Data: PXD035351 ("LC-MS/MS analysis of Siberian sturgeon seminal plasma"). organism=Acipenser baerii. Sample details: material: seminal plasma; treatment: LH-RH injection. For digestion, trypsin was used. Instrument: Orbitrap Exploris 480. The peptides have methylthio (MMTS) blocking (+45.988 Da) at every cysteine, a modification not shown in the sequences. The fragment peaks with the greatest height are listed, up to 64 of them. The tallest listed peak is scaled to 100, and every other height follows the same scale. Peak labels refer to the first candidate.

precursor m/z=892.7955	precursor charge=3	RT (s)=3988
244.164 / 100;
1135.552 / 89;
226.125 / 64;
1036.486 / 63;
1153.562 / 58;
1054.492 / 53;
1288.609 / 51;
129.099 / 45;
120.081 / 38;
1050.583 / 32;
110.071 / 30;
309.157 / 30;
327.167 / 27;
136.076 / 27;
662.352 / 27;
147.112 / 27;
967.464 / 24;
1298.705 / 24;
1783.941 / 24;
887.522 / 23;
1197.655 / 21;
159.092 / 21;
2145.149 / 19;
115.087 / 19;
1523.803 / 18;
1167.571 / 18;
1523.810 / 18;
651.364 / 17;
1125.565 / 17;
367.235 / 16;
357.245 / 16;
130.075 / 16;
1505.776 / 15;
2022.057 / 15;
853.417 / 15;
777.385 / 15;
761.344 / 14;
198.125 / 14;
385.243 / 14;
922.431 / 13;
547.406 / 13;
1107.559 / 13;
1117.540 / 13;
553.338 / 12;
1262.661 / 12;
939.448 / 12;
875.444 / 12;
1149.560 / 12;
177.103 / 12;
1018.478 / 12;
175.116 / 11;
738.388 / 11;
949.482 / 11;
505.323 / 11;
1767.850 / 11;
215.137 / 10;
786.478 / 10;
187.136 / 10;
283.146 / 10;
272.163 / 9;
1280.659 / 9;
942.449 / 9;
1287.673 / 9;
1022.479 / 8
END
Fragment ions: 110.071 = H immonium; 120.081 = F immonium; 136.076 = Y immonium; 147.112 = y1+; 159.092 = W immonium; 215.137 = b2+; 244.164 = y2+; 309.157 = int PQT-H2O; 327.167 = int PQT; 357.245 = y3+; 651.364 = b5+; 738.388 = b6+; 786.478 = y7+; 853.417 = b7+; 887.522 = y8+; 967.464 = b8+; 1036.486 = b9-H2O+; 1050.583 = y9+; 1054.492 = b9+; 1125.565 = a10+; 1135.552 = b10-H2O+; 1153.562 = b10+; 1197.655 = y10+; 1298.705 = y11+; 1505.776 = y13-H2O+; 1523.810 = y13+
Peptide matches:
1) ITWLHSDNSVPQTFYTTTNLIPK [confident, 99%]
Formula: C123H186N30O37
Calculated monoisotopic mass: 2675.3595 Da
Intensity explained: 56%
Bond coverage: 15 of 22
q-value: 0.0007
Observed mass: 2675.365 Da
Termini: one end was not made by the enzyme
Residues the ladder does not order: I1-T2, W3-H5, P11-Q12, T17-L20